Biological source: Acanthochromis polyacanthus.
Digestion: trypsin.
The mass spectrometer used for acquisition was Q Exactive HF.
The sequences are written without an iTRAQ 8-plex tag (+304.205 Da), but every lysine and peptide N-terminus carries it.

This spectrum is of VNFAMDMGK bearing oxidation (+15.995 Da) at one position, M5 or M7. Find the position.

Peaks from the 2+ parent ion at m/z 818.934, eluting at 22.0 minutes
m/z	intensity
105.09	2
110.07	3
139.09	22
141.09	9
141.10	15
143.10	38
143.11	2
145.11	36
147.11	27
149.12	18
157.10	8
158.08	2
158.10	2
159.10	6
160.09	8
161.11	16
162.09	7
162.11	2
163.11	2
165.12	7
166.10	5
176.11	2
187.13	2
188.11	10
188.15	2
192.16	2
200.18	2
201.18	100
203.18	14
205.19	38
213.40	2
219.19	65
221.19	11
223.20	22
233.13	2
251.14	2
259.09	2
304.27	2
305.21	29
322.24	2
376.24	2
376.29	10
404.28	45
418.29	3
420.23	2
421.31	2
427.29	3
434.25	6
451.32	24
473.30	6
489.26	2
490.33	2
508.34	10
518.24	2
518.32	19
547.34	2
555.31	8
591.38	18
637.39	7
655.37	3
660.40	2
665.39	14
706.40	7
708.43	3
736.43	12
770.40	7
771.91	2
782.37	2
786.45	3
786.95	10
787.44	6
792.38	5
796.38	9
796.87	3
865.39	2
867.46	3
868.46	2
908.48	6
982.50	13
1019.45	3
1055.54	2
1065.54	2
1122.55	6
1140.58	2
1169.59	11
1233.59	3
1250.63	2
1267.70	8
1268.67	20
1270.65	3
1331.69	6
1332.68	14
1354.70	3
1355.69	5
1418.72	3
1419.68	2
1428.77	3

It is on M7, making the peptide VNFAMDM(+15.99)GK. There is a fit between y4+ at 770.40, b5+ at 867.46 and b6+ at 982.50 and M7, and none between y4+ at 770.40, b5+ at 867.46 and b6+ at 982.50 and M5.

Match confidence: 0.99
Peaks accounted for:
305.21 tag ion
376.29 a1+
404.28 b1+
451.32 y1+
490.33 a2+
508.34 y2+
518.32 b2+
591.38 y3-CH4SO+
637.39 a3+
655.37 y3+
665.39 b3+
706.40 y4-CH4SO+
708.43 a4+
736.43 b4+
770.40 y4+
867.46 b5+
908.48 y6-CH4SO+
982.50 b6+
1055.54 y7-CH4SO+
1122.55 b8-CH4SO+
1169.59 y8-CH4SO+
1233.59 y8+